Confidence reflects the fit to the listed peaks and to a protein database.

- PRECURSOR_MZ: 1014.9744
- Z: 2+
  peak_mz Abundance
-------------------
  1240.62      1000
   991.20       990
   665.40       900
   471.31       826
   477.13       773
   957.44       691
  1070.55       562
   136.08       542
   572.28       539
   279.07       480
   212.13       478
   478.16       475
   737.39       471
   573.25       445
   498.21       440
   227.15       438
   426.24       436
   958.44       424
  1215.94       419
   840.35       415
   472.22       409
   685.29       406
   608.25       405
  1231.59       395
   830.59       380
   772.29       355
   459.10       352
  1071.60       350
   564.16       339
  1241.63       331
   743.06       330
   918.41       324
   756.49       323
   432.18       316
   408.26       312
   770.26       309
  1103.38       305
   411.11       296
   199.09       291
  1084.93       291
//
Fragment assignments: 471.31 y4+, 608.25 y5+ +H, 665.40 y6+ +G, 957.44 y8+ +YE, 1070.55 y9+ +I, 1240.62 y11+ +GI, 199.09 b2-H2O+, 477.13 b4-H2O+, 136.08 Imm-Y, 958.44 y8+ isotope, 1071.60 y9+ isotope, 1241.63 y11+ isotope
Suggested sequence: ESYDMYGIIYEGHPNLK
ID confidence: 90%
Other candidates: none in contention
Modified residues: none
Calculated monoisotopic mass: 2027.9299 Da
Precursor mass error: +2.2 ppm
Bonds covered: 6 of 16
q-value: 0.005
Protein match: NAD(P)H-quinone oxidoreductase subunit J (ndhJ, Q10YT5)
Position in protein: 122-138

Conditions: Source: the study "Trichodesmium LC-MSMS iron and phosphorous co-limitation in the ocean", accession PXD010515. The sample was obtained from Trichodesmium erythraeum IMS101. The sample: strain: IMS101. The proteins had been digested by trypsin. The data come from Orbitrap Fusion. Low-resolution MS/MS; allow 0.5 m/z on fragment masses.